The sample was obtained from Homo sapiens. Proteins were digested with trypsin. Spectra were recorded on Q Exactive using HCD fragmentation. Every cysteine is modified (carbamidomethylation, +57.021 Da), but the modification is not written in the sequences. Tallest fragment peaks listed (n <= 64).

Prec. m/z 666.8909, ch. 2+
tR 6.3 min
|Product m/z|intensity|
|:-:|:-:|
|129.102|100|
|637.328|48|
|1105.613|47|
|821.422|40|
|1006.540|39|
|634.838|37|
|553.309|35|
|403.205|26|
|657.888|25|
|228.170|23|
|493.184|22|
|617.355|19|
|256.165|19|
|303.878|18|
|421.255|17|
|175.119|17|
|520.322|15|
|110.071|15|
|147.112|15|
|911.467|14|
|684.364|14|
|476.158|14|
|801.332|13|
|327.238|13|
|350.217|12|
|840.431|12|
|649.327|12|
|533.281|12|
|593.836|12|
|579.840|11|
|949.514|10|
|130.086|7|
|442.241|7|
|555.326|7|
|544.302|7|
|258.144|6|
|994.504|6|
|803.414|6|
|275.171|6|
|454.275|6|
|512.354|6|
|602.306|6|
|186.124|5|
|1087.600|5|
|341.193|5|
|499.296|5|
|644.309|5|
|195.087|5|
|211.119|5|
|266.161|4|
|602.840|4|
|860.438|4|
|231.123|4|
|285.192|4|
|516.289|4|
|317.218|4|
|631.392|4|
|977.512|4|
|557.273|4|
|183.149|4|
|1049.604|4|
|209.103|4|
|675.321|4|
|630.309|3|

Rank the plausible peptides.
VKVGKHELTGHK
Confidence in the match: 0.99

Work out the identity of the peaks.
147.112 (y1) | 341.193 (y3) | 442.241 (y4) | 555.326 (y5) | 684.364 (y6) | 821.422 (y7) | 949.514 (y8) | 1006.540 (y9) | 1105.613 (y10) | 553.309 (y10^2) | 617.355 (y11^2) | 228.170 (b2) | 327.238 (b3) | 512.354 (b5) | 1049.604 (b10) | 593.836 (b11^2) | 129.102 (y1-18) | 130.086 (y1-17) | 266.161 (y2-18) | 803.414 (y7-18) | 1087.600 (y10-18) | 544.302 (y10-18^2) | 657.888 (p-18^2) | 186.124 (int GK) | 195.087 (int GH) | 285.192 (int KVG) | 110.071 (Imm-H)
Likely also present: ARGQGSSPVAM[Oxidation]QK/2 at m/z 666.84, with 275.171 (y2) | 557.273 (b6) | 644.309 (b7) | 840.431 (b9) | 911.467 (b10)